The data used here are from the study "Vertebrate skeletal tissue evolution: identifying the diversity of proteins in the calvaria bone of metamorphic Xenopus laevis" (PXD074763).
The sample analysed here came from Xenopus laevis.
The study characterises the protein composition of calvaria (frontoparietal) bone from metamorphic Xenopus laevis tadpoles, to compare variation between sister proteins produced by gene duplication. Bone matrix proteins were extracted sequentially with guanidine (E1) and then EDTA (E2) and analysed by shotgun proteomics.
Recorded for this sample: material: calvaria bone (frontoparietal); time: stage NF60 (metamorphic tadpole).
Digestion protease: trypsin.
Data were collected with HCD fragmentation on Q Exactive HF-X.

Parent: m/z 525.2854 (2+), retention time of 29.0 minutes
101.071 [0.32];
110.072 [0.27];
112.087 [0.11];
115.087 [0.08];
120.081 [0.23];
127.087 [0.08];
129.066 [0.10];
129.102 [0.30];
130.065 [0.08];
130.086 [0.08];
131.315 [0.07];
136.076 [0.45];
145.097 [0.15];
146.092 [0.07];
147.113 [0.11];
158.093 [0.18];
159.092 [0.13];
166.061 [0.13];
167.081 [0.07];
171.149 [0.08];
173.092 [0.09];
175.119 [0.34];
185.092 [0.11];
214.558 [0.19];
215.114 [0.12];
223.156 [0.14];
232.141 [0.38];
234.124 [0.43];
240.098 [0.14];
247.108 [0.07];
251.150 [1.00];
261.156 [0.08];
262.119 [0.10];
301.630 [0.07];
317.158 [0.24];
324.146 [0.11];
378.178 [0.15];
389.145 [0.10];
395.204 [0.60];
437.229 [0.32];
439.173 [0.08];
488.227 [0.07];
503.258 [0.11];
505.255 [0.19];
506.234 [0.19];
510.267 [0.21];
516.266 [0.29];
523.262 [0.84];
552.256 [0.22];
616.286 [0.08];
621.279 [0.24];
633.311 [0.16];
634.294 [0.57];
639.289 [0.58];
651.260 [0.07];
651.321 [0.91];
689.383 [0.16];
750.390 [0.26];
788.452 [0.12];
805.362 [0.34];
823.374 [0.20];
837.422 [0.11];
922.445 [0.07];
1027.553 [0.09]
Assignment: NFVALATGEK (prob. 90%)
Mods: none
Monoisotopic mass: 1048.5553 Da
Explained intensity: 11%
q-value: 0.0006
Assigned peaks: 147.11: y(1) | 689.38: y(7) | 788.45: y(8) | 262.12: b(2) | 129.10: y(1)-H2O | 130.09: y(1)-NH3 | 234.12: a(2) | 120.08: F immonium